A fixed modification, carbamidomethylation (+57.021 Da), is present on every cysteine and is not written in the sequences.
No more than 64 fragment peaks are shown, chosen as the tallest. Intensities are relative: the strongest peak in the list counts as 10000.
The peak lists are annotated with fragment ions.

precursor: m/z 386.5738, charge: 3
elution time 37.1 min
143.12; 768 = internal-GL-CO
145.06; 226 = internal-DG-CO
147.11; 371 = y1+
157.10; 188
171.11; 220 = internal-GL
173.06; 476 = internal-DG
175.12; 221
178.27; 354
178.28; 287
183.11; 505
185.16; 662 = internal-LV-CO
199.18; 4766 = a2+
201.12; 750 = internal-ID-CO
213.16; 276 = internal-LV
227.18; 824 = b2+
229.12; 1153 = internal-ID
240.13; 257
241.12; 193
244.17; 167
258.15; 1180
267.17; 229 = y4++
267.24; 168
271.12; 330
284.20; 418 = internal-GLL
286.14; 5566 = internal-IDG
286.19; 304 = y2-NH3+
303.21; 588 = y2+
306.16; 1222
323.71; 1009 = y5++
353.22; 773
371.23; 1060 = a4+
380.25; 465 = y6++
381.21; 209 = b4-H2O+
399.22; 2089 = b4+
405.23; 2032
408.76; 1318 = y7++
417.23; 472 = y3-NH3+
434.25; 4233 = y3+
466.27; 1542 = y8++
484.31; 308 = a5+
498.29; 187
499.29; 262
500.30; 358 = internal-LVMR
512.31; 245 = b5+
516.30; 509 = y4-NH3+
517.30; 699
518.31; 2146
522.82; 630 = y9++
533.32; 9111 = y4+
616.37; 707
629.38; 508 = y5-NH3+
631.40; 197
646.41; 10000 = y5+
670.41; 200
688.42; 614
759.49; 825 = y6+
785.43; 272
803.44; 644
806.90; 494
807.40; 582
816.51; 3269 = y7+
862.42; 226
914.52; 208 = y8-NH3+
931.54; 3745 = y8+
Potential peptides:
1. IIDGLLVMRK - 0.99
Modifications: none
Elemental formula: C52H96N14O13S
Calculated monoisotopic mass: 1156.7002 Da
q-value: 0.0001
Precursor neutral mass: 1156.700 Da
Order not shown by the fragments: none

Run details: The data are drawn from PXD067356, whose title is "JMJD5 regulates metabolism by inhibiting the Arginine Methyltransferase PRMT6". The study's record names Homo sapiens and Mus musculus. Sample conditions: genotype: JMJD5 wild type. Cleaved with trypsin. Spectra from Orbitrap Fusion Lumos, fragmentation method HCD.